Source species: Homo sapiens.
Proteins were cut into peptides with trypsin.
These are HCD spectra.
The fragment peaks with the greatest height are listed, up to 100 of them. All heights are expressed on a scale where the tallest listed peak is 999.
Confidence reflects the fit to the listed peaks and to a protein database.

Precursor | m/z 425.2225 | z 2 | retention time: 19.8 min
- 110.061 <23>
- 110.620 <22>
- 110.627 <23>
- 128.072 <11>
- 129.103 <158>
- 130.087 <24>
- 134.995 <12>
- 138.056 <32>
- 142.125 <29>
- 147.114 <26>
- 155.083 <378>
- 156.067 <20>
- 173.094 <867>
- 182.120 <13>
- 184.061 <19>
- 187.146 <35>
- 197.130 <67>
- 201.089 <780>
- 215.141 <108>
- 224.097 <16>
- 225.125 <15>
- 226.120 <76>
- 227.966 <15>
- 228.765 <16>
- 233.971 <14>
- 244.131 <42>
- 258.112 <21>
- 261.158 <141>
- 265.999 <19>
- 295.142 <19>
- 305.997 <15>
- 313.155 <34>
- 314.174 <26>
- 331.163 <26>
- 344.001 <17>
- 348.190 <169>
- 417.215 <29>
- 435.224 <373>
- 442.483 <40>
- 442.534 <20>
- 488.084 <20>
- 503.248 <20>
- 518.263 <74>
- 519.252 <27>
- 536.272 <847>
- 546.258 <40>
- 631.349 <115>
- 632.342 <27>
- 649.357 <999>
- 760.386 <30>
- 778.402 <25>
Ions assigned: 147.11 is y1 +K, 261.16 is y2 +N, 348.19 is y3 +S, 435.22 is y4 +S, 536.27 is y5 +T, 649.36 is y6 +I, 778.40 is y7 +E, 201.09 is b2 +AE, 314.17 is b3 +I, 129.10 is y1-H2O, 130.09 is y1-NH3, 244.13 is y2-NH3, 331.16 is y3-NH3, 417.22 is y4-H2O, 518.26 is y5-H2O, 631.35 is y6-H2O, 760.39 is y7-H2O, 173.09 is a2, 187.15 is internal IT-CO, 197.13 is internal IT-H2O, 215.14 is internal IT
What it could be:
1. AEITSSNK (confidence 99%)
Calculated monoisotopic mass: 848.4240 Da; Error: +7.6 ppm; Share of listed intensity explained: 82%; From protein: Leucine zipper transcription factor-like protein 1 (LZTFL1, Q9NQ48); Protein positions: 120-127; Species: Homo sapiens